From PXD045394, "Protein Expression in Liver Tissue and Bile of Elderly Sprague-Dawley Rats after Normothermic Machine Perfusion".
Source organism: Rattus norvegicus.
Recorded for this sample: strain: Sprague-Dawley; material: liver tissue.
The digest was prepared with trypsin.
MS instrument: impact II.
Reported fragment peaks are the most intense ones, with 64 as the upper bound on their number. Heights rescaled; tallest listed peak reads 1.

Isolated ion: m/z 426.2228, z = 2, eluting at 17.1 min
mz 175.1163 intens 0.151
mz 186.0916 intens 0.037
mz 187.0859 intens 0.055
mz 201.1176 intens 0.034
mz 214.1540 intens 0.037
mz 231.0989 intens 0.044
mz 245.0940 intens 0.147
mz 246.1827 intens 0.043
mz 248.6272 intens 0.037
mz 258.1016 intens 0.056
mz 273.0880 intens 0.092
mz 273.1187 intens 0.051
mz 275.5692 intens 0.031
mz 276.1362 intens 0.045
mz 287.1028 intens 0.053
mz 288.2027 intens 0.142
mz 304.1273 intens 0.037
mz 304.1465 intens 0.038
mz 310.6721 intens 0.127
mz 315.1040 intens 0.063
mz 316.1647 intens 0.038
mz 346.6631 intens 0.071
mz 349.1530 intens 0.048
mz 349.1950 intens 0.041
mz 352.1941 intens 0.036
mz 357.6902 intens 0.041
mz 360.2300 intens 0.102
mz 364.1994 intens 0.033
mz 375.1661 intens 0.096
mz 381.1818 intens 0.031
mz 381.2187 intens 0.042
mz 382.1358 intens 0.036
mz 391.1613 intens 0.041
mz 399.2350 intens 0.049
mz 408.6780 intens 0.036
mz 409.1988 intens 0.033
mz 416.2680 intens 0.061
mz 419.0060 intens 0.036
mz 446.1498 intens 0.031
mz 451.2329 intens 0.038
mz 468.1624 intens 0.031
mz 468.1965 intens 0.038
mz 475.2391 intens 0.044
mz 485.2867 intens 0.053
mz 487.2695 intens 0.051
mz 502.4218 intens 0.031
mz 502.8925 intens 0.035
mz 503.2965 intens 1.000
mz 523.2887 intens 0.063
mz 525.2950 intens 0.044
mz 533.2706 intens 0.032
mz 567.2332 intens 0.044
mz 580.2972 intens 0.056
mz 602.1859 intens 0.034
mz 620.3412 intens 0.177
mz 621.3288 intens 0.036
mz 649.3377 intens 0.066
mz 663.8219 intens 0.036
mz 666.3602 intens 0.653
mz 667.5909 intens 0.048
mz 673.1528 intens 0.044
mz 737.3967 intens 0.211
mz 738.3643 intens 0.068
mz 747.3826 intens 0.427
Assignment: NAYSQIR
Assignment confidence: confident, 99%
Formula: C36H58N12O12
Calculated mass: 850.4297 Da
Matched intensity: 44%
Backbone bonds with an ion: 6 of 6
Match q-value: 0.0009
From protein: Alpha-aminoadipic semialdehyde dehydrogenase (Aldh7a1, Q64057)
Protein positions: 352-358
Taxon: Rattus norvegicus
Observed mass: 850.431 Da
Fragment ions: 175.1163: y1, 288.2027: y2, 416.2680: y3, 503.2965: y4, 666.3602: y5, 737.3967: y6, 349.1530: b3, 399.2350: y3-NH3, 485.2867: y4-H2O, 649.3377: y5-NH3